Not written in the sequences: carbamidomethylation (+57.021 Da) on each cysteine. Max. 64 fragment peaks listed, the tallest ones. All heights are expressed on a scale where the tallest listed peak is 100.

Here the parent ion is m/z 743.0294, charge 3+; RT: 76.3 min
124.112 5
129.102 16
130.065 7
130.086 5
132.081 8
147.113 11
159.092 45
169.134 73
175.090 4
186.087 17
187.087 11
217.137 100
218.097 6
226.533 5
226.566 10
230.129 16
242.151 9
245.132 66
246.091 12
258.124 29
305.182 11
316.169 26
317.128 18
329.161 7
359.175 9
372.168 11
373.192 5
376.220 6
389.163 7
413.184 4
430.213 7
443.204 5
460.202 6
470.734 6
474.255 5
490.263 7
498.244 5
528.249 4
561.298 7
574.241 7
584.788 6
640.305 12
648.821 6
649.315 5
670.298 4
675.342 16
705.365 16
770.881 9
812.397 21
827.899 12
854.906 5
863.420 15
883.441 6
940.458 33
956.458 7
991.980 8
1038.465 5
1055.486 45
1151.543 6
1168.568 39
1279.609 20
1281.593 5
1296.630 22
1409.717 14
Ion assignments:
129.102 → y1-H2O
130.086 → y1-NH3
147.113 → y1
159.092 → immonium W
186.087 → int(AN)
217.137 → a2
218.097 → int(NM-CO)
230.129 → int(AW-CO)
242.151 → int(LQ)
245.132 → b2
246.091 → int(NM)
258.124 → int(AW)
305.182 → y3
316.169 → b3
317.128 → int(ANM)
329.161 → int(AWA)
359.175 → int(NML)
372.168 → int(WAN)
373.192 → int(MLQ)
376.220 → y4
389.163 → int(MAW)
430.213 → int(ANML)
443.204 → int(AWAN)
460.202 → int(MAWA)
470.734 → y10++
490.263 → y5
528.249 → y11++
561.298 → y6
584.788 → y12++
640.305 → y13-NH3++
648.821 → y13++
670.298 → b6-NH3
675.342 → y7
705.365 → y14++
770.881 → y15++
812.397 → y8
827.899 → y16++
854.906 → y17-NH3++
863.420 → y17++
883.441 → y9
940.458 → y10
956.458 → y18++
991.980 → y19++
1038.465 → y11-NH3
1055.486 → y11
1151.543 → y12-NH3
1168.568 → y12
1279.609 → y13-NH3
1296.630 → y13
1409.717 → y14
Sequences that fit: {"IMAWANMLQIDGAHNANASAK": "near certain"}
Mods: none
Calculated mass: 2226.0674 Da
Mass error: -0.5 ppm
Intensity explained: 84%
Bonds covered: 18 of 20
From protein: Cobalamin binding protein (Ferpe_1994, H9UEU9)
Position in protein: 207-227
Species: Fervidobacterium pennivorans
Neutral mass: 2226.066 Da
Order not fixed by the main ion series: I1-M2, S19-A20

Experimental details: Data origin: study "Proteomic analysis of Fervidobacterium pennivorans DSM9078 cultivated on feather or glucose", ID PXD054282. The origin of the sample is Fervidobacterium pennivorans DSM 9078. Experimental condition: strain: DSM 9078; genome: CP003260. The digestion used trypsin. The instrument was Orbitrap Exploris 480.